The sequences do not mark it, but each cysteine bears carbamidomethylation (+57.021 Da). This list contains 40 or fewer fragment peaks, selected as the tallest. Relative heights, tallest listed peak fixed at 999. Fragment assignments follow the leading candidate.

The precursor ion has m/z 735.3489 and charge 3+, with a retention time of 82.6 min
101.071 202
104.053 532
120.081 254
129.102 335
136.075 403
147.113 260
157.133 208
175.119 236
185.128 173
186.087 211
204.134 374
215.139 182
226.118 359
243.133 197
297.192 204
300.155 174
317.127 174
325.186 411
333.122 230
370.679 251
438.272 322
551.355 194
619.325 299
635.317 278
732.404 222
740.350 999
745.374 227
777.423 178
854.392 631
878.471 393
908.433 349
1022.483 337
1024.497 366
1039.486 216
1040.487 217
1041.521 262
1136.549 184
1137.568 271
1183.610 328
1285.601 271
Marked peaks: y1 at 147.11 | y2 at 204.13 | y6 at 619.33 | y7 at 732.40 | b7 at 745.37 | b8 at 908.43 | b9 at 1039.49 | y1-H2O at 129.10 | int DLA at 300.16 | int GQM at 317.13 | int GM[Oxidation]Q at 333.12 | immonium Q at 101.07 | immonium M at 104.05 | immonium Y at 136.08 | b9 isotope at 1040.49
Leading candidate: TSEKDLAYMTGM[Oxidation]QIGQMVGK, 80%; alternatively TSEKDLAYM[Oxidation]TGMQIGQMVGK, 10%
The site of the modification is ambiguous.
Observed mass: 2203.025 Da

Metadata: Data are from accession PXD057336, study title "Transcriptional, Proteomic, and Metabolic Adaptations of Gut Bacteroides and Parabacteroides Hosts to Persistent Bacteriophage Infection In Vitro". Proteolytic enzyme: trypsin. MS instrument: Orbitrap Exploris 480 | fragmentation: HCD.